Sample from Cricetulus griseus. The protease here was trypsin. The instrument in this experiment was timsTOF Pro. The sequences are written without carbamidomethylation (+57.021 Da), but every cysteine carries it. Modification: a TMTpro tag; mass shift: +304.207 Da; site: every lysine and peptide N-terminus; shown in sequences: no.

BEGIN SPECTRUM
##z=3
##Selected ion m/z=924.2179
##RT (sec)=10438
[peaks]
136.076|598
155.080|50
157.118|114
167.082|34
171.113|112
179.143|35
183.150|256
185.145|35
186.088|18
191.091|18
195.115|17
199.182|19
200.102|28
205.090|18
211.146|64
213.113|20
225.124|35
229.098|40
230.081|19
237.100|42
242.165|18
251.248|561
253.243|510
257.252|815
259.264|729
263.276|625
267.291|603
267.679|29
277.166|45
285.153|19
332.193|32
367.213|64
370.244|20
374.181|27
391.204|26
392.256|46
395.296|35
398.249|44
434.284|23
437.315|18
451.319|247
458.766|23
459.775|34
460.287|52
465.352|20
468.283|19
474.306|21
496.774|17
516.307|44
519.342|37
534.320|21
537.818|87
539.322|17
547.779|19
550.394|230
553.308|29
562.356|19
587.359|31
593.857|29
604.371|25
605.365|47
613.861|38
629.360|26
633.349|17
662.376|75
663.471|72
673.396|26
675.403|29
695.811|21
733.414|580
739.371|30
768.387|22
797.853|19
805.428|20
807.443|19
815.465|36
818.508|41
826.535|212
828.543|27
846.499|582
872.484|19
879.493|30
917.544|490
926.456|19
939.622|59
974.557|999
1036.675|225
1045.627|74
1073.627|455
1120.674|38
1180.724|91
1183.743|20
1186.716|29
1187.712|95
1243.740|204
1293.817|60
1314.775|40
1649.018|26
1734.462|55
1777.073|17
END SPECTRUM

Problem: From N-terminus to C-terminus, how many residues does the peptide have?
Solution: The peptide has 23 residues.

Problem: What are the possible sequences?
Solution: SAAAGALAGVIGAYLGSPIYLVK (0.99)

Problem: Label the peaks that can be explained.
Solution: {"974.557": "b9", "136.076": "immonium Y", "846.499": "b7", "733.414": "b6", "917.544": "b8", "1073.627": "b10", "183.150": "int. PI-CO", "451.319": "y1", "550.394": "y2", "1036.675": "y6", "826.535": "y4", "1243.740": "b12", "171.113": "int. IG", "1180.724": "y8", "662.376": "b5", "1045.627": "a10", "663.471": "y3", "211.146": "int. PI", "1293.817": "y9", "939.622": "y5", "605.365": "b4", "516.307": "b3-H2O", "818.508": "a7", "1314.775": "b13", "1186.716": "b11", "200.102": "int. AAG", "534.320": "b3", "562.356": "y7²⁺"}